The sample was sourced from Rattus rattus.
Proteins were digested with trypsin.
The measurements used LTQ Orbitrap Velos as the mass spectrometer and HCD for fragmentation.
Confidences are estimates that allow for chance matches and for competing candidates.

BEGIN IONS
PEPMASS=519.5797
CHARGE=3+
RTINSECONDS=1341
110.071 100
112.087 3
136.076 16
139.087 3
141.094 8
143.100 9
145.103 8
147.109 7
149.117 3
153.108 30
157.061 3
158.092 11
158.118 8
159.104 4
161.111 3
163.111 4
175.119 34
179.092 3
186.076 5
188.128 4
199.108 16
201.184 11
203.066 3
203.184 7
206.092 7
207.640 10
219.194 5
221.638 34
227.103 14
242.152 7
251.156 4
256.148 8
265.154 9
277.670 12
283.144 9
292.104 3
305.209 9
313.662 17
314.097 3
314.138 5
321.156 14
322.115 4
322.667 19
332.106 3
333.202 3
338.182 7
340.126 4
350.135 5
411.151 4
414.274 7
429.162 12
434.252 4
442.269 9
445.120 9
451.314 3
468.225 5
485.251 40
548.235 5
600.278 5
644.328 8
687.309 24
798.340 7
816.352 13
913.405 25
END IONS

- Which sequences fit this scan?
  {"[iTRAQ8plex]-HSDPESDFYR": "very high, 99%"}

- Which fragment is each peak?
  110.071,imm H
485.251,y3
221.638,b1^2
175.119,y1
913.405,y7
687.309,y5
322.667,b3^2
313.662,b3-H2O^2
136.076,imm Y
199.108,internal PE-CO
227.103,internal PE
321.156,y2-NH3
816.352,y6
429.162,internal SDPE
158.092,y1-NH3
265.154,b2^2
442.269,b1
305.209,tag ion
256.148,b2-H2O^2
644.328,b3
414.274,a1
338.182,y2
798.340,y6-H2O
314.138,internal PES
350.135,internal SDF
600.278,y4
468.225,y3-NH3
112.087,imm R-NH3
314.097,internal ESD-H2O
203.066,internal SD
332.106,internal ESD

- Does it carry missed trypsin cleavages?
  No missed sites.